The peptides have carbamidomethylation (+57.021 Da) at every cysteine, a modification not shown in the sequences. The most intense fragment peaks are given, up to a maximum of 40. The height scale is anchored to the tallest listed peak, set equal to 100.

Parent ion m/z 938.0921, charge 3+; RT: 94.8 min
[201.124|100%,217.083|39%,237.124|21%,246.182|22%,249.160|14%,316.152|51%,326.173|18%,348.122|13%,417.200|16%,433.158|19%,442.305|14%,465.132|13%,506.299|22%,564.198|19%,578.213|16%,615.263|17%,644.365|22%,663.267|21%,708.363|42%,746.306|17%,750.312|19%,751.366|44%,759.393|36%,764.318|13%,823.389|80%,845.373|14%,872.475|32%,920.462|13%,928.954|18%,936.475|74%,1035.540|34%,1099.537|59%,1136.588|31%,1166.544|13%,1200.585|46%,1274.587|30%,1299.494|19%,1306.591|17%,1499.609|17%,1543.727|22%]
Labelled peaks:
- y2, 246.182
- y4, 506.299
- y6, 708.363
- y7, 823.389
- y8, 936.475
- y9, 1099.537
- y10, 1200.585
- y13, 1543.727
- y22++, 1306.591
- b2, 201.124
- b3, 316.152
- b4, 417.200
- b7, 764.318
- b13, 1499.609
- b13++, 750.312
- y4-CH4SO, 442.305
- y6-CH4SO, 644.365
- y7-CH4SO, 759.393
- y8-CH4SO, 872.475
- y9-CH4SO, 1035.540
- y10-CH4SO, 1136.588
- y22-CH4SO++, 1274.587
- b6-H2O, 615.263
- b7-H2O, 746.306
- b8-H2O, 845.373
- int DT, 217.083
- int SEM, 348.122
- int DTSE, 433.158
- int DSDM(ox), 465.132
Candidate: TVDTSEMVM(ox)MKDDLTYLDSDM(ox)LVK (prob. 0.55) / TVDTSEMVMM(ox)KDDLTYLDSDM(ox)LVK (prob. 0.45)
Measured neutral mass: 2811.254 Da

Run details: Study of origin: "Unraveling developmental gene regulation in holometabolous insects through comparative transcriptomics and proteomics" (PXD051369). Species: Bombyx mori. Sample details: material: whole animal; time: pupa, day 3 post-pupation; stage: pupa. The sample was digested using trypsin. The spectra come from Orbitrap Exploris 480, and fragmentation was by HCD.